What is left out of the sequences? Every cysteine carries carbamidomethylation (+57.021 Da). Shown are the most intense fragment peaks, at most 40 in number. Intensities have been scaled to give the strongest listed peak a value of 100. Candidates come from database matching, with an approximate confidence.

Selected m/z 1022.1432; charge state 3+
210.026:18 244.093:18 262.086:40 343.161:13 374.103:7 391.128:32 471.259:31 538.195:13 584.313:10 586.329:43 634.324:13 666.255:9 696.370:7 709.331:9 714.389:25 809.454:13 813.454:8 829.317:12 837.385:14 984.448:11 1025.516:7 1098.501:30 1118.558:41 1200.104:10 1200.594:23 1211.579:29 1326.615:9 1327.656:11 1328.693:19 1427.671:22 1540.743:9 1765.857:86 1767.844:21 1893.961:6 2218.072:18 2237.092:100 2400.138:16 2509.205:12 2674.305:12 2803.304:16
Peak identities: y6 at 709.331, y7 +Q at 837.385, y8 +F at 984.448, y9 +N at 1098.501, y10 +I at 1211.579, y11 +D at 1326.615, y12 +T at 1427.671, y13 +I at 1540.743, y15 +PQ at 1765.857, y16 +K at 1893.961, y20++ at 1118.558, y21++ +Y at 1200.104, y23 +FQ at 2674.305, b2 +NM[Oxidation] at 262.086, b3 +E at 391.128, b4 +F at 538.195, b5 +Q at 666.255, b6 +Y at 829.317, b24 at 2803.304, y20-H2O at 2218.072, y22-H2O at 2509.205, b3-NH3 at 374.103, internal-DIN at 343.161, internal-PGTSK at 471.259
Potential peptides:
1. NM[Oxidation]EFQYPGTSKPQITDINFQCSLSSR - 0.99
Mods: oxidation on M2
Molecular formula: C131H202N36O45S2
Calculated mass: 3063.4066 Da
Explained intensity: 58%
Cleavages seen: 16 of 25
Protein's organism: Saccharomyces cerevisiae
Termini: one end was not made by the enzyme

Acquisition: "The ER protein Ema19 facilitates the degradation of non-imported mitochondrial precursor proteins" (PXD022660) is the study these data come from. Organisms in this study: Chlamydomonas reinhardtii and Saccharomyces cerevisiae. The sample: material: cell lysate; medium: full medium with 2% glucose; extract: GFP-Trap co-immunoprecipitation, on-bead tryptic digest. Digestion protease: trypsin. The measurements were made on Q Exactive HF. Fragments with a clear isotope pattern were recalculated as singly charged ions.